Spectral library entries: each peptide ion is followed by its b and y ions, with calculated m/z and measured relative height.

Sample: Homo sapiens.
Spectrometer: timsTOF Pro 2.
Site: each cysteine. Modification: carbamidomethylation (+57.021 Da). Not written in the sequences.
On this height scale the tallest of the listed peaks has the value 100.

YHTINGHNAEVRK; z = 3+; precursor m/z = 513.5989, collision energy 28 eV
301.130 <56> = b2; 402.282 <39> = y3; 412.196 <21> = b7^2; 455.746 <22> = y8^2; 469.217 <61> = b8^2; 531.325 <28> = y4; 569.310 <40> = y10^2; 602.362 <20> = y5; 619.834 <100> = y11^2; 629.304 <10> = b5
686.326 <21> = b6; 688.363 <32> = y12^2; 716.405 <44> = y6; 853.464 <20> = y7; 910.485 <18> = y8; 1137.612 <14> = y10

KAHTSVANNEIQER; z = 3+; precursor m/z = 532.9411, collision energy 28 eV
394.698 <89> = y6^2; 432.220 <92> = y3; 525.278 <49> = b5; 545.304 <77> = y4; 624.346 <77> = b6; 674.347 <100> = y5; 695.383 <87> = b7; 809.426 <48> = b8; 902.433 <80> = y7; 973.470 <53> = y8

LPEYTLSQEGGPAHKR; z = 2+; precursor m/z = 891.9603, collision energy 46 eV
340.187 <100> = b3; 503.250 <93> = b4; 604.298 <66> = b5; 608.363 <68> = y5; 665.384 <65> = y6; 717.382 <54> = b6; 722.406 <65> = y7; 804.414 <26> = b7; 851.448 <91> = y8; 979.507 <61> = y9
1061.515 <71> = b9; 1066.539 <79> = y10; 1118.536 <47> = b10; 1179.623 <70> = y11; 1280.671 <34> = y12; 1480.707 <39> = b14; 1572.776 <18> = y14

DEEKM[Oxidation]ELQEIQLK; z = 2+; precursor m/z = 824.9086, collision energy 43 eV
260.197 <60> = y2; 388.255 <56> = y3; 501.340 <50> = y4; 630.382 <100> = y5; 649.250 <23> = b5; 758.441 <45> = y6; 778.292 <11> = b6; 871.525 <65> = y7; 891.376 <79> = b7; 1000.567 <56> = y8
1147.603 <79> = y9; 1148.478 <18> = b9; 1261.562 <51> = b10; 1275.698 <54> = y10; 1389.620 <53> = b11; 1502.704 <9> = b12